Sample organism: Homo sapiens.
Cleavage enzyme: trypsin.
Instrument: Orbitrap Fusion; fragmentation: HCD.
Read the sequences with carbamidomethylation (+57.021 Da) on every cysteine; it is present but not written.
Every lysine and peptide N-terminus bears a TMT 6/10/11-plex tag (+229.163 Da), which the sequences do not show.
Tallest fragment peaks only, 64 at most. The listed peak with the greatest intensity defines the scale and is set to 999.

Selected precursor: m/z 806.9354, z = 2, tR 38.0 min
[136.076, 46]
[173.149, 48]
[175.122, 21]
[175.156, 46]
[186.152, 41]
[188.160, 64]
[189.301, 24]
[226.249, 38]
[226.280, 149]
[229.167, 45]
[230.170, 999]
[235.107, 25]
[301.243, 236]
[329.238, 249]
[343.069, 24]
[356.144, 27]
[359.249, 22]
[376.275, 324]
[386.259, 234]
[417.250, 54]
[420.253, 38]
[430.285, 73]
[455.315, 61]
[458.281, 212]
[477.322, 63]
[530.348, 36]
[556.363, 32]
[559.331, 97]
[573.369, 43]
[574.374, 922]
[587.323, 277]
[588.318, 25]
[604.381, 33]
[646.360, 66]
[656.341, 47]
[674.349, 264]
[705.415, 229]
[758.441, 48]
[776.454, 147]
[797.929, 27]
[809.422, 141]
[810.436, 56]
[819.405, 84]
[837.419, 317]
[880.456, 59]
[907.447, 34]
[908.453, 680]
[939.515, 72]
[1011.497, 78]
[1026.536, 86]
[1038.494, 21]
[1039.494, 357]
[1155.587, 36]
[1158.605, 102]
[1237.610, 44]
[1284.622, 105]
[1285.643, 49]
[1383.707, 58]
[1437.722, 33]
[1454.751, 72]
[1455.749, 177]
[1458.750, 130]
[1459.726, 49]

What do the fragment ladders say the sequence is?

The neutral mass calculated from the precursor m/z 806.9354 and charge 2+ is 1611.856 Da.

y series, reading in from the C-terminus, initial value water plus a proton (19.018):
y1 376.275: +357.257 = K(+229.16)
y2 477.322: +101.047 = T
y3 574.374: +97.052 = P
y4 705.415: +131.041 = M
y5 776.454: +71.039 = A
y6 939.515: +163.061 = Y
y8 1155.587: +216.072 = a gap (could be D + T, or E + S, in either order)
y9 1284.622: +129.035 = E
Remaining mass between the last y ion and MH+: 328.24 = V with the terminal +229.16

From the N-terminus, the b series, with one proton (1.007) as its origin:
b1 329.238: +328.231 = V with the terminal +229.16
b2 458.281: +129.043 = E
b3 587.323: +129.042 = E
b4 674.349: +87.026 = S
b5 837.419: +163.070 = Y
b6 908.453: +71.034 = A
b7 1039.494: +131.041 = M
Delta (MH+ - H2O - last b): 555.36 = unidentified residues

It matches VEESYAMPTK, which is 1611.858 Da by calculation.

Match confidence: 0.99
Explained peaks:
230.170  intact tag
574.374  y3
908.453  b6
1039.494  b7
376.275  y1
837.419  b5
587.323  b3
674.349  b4
329.238  b1
301.243  a1
705.415  y4
458.281  b2
776.454  y5
809.422  a5
1284.622  y9
559.331  a3
819.405  b5-H2O
1011.497  a7
430.285  a2
939.515  y6
646.360  a4
477.322  y2
880.456  a6
758.441  y5-H2O
656.341  b4-H2O
136.076  Imm-Y
1155.587  y8
556.363  y3-H2O
797.929  prec-H2O(2+)
235.107  internal YA
359.249  y1-NH3